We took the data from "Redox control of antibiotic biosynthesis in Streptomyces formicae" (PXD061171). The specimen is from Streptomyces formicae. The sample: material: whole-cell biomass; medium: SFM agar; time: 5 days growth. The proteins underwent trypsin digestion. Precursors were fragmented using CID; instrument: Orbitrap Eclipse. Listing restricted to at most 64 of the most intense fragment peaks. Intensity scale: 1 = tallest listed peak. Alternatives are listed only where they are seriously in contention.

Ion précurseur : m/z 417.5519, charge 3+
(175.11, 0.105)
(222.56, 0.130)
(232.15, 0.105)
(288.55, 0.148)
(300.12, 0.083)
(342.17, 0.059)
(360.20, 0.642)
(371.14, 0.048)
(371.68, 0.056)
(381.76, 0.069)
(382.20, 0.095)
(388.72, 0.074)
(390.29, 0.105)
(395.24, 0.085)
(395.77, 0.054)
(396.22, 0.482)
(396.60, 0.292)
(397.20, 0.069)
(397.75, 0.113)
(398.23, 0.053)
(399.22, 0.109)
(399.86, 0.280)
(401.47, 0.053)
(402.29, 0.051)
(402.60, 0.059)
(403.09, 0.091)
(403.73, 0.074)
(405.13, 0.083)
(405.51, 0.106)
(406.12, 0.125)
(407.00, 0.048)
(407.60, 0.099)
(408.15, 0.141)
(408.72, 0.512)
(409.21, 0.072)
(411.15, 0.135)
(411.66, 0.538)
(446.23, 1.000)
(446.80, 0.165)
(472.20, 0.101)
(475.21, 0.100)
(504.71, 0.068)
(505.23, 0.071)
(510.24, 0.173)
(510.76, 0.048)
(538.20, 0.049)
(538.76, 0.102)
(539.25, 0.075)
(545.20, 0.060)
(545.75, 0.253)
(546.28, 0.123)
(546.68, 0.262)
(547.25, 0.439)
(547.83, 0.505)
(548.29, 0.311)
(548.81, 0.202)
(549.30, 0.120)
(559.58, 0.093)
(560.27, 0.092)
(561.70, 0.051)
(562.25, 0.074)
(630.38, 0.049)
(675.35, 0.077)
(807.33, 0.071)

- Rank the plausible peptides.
  1. (tmtpro)-DRAEDQGR (fairly confident)

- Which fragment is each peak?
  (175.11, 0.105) [?]
(222.56, 0.130) [?]
(232.15, 0.105) [y2]
(288.55, 0.148) [?]
(300.12, 0.083) [?]
(342.17, 0.059) [?]
(360.20, 0.642) [y3]
(371.14, 0.048) [?]
(371.68, 0.056) [?]
(381.76, 0.069) [?]
(382.20, 0.095) [?]
(388.72, 0.074) [b4 2+]
(390.29, 0.105) [?]
(395.24, 0.085) [?]
(395.77, 0.054) [?]
(396.22, 0.482) [?]
(396.60, 0.292) [?]
(397.20, 0.069) [?]
(397.75, 0.113) [?]
(398.23, 0.053) [?]
(399.22, 0.109) [?]
(399.86, 0.280) [?]
(401.47, 0.053) [?]
(402.29, 0.051) [?]
(402.60, 0.059) [?]
(403.09, 0.091) [?]
(403.73, 0.074) [?]
(405.13, 0.083) [?]
(405.51, 0.106) [?]
(406.12, 0.125) [?]
(407.00, 0.048) [?]
(407.60, 0.099) [?]
(408.15, 0.141) [?]
(408.72, 0.512) [?]
(409.21, 0.072) [?]
(411.15, 0.135) [?]
(411.66, 0.538) [?]
(446.23, 1.000) [b5 2+]
(446.80, 0.165) [?]
(472.20, 0.101) [?]
(475.21, 0.100) [y4]
(504.71, 0.068) [?]
(505.23, 0.071) [?]
(510.24, 0.173) [?]
(510.76, 0.048) [?]
(538.20, 0.049) [?]
(538.76, 0.102) [b7 2+]
(539.25, 0.075) [?]
(545.20, 0.060) [?]
(545.75, 0.253) [?]
(546.28, 0.123) [?]
(546.68, 0.262) [?]
(547.25, 0.439) [?]
(547.83, 0.505) [?]
(548.29, 0.311) [?]
(548.81, 0.202) [?]
(549.30, 0.120) [?]
(559.58, 0.093) [?]
(560.27, 0.092) [?]
(561.70, 0.051) [?]
(562.25, 0.074) [?]
(630.38, 0.049) [?]
(675.35, 0.077) [?]
(807.33, 0.071) [?]

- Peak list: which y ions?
  y2, y3 and y4.

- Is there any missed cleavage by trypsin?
  Missed sites: 1, after R2.